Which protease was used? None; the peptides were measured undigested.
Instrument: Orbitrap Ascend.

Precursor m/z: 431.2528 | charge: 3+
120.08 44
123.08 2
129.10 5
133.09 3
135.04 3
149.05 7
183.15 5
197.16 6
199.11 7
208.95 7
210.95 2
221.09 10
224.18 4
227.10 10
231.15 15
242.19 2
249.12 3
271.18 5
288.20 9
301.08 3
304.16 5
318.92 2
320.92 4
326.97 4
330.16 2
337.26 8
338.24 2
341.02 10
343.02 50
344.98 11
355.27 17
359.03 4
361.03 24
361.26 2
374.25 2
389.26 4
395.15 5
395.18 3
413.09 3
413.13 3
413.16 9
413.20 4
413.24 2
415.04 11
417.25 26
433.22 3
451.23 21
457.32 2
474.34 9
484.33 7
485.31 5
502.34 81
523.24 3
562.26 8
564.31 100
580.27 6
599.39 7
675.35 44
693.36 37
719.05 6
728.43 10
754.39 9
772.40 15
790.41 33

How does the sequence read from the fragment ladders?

Precursor m/z 431.2528 at 3+ works out to 1290.737 Da neutral mass.

y ladder from the C-terminus, baseline water + proton = 19.018:
y2 288.20: +269.18 = a gap (could be L/I + R, in either order)
y3 417.25: +129.05 = E
y4 564.31: +147.06 = F
y5 693.36: +129.05 = E
y6 790.41: +97.05 = P
Gap from the last y ion to MH+: 501.33 = an unread stretch

With a proton (1.007) as the starting point, the b ladder from the N-terminus reads:
b2 242.19: +241.18 = a gap (could be K + L/I, in either order)
b3 355.27: +113.08 = L/I
b4 502.34: +147.07 = F
b5 599.39: +97.05 = P
b6 728.43: +129.04 = E

Putting the steps together: [gap 241.18]LFPEFE[gap 269.18]. This is not a full sequence. Mass does not tell L from I, so L stands for either.

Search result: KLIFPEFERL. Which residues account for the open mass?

- KL: calculated 241.179, observed 241.18
- RL: calculated 269.185, observed 269.18
Whole peptide: calculated 1290.734 Da, measured 1290.737.

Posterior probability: 0.99
Matched peaks: 120.08 is imm. F | 199.11 is internal-PE-CO | 224.18 is b2-H2O | 227.10 is internal-PE | 242.19 is b2 | 271.18 is y2-NH3 | 288.20 is y2 | 337.26 is b3-H2O | 338.24 is b3-NH3 | 355.27 is b3 | 374.25 is internal-LIF | 417.25 is y3 | 433.22 is internal-FER | 474.34 is a4 | 484.33 is b4-H2O | 485.31 is b4-NH3 | 502.34 is b4 | 562.26 is internal-EFER | 564.31 is y4 | 599.39 is b5 | 675.35 is y5-H2O | 693.36 is y5 | 728.43 is b6 | 772.40 is y6-H2O | 790.41 is y6